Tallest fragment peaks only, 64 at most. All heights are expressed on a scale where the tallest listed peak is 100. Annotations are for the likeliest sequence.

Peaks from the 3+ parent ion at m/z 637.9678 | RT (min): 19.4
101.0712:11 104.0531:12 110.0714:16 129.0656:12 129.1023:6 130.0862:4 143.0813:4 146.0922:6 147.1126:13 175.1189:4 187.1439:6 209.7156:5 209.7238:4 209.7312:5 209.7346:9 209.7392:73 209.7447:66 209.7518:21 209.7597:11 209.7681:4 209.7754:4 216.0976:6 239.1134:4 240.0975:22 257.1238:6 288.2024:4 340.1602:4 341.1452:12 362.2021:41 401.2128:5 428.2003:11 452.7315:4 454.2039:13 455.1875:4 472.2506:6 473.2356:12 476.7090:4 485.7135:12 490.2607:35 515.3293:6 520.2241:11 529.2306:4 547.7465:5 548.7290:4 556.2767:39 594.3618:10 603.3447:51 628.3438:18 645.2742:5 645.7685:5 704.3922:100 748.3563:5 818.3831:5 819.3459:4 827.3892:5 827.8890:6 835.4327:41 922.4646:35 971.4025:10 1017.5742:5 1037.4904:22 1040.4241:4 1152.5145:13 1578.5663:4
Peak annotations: {"147.1126": "y1", "362.2021": "y3", "490.2607": "y4", "603.3447": "y5", "704.3922": "y6", "835.4327": "y7", "922.4646": "y8", "1037.4904": "y9", "1152.5145": "y10", "129.1023": "y1-H2O", "130.0862": "y1-NH3", "472.2506": "y4-H2O", "473.2356": "y4-NH3", "452.7315": "y8-H2O 2+", "216.0976": "int QS", "101.0712": "Imm-Q", "104.0531": "Imm-M"}
Possible peptides:
  [+42.0106]-MSGRKGTDDSMTLQSQK 98%
Modifications: acetylation on the N-terminus
Theoretical neutral mass: 1910.8826 Da
Error: -0.5 ppm
Taxon: Homo sapiens
Neutral mass: 1910.882 Da
Order not shown by the fragments: M1-T7, S15-Q16

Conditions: The sample material stems from Homo sapiens. Fragment ions were generated by HCD.